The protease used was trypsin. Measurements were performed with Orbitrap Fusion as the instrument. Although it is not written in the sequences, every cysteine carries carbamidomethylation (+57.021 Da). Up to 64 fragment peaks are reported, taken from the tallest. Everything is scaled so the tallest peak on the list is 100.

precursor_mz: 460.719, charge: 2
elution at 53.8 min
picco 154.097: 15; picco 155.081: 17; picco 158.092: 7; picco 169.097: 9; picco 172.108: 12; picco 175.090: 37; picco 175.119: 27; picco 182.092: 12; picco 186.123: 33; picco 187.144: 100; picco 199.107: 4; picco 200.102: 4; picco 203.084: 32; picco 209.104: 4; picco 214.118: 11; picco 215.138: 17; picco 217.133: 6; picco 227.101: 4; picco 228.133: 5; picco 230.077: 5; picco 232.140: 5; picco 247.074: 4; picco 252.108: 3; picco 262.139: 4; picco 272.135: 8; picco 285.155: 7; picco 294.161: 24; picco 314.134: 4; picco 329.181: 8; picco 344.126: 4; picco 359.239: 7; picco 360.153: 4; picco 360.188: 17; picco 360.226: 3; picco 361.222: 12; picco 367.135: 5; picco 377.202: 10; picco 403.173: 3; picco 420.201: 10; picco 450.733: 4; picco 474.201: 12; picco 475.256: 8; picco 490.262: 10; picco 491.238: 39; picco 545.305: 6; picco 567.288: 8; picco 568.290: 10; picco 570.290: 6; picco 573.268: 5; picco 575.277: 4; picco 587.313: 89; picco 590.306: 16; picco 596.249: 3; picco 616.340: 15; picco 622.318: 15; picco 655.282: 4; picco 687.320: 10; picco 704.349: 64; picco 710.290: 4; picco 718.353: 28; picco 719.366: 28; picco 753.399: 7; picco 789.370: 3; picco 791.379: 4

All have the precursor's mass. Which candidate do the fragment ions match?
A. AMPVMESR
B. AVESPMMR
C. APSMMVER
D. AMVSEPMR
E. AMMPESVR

Answer: E, AMMPESVR. Count of matched b and y ions: 3 for A, 1 for B, 2 for C, 3 for D and 7 for E.

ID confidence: confident, 99%
Annotated peaks: 158.092 (y1-NH3); 175.090 (a2); 175.119 (y1); 203.084 (b2); 285.155 (y5-H2O(2+)); 294.161 (y5(2+)); 314.134 (int(PES)); 361.222 (y3); 490.262 (y4); 570.290 (y5-NH3); 587.313 (y5); 718.353 (y6)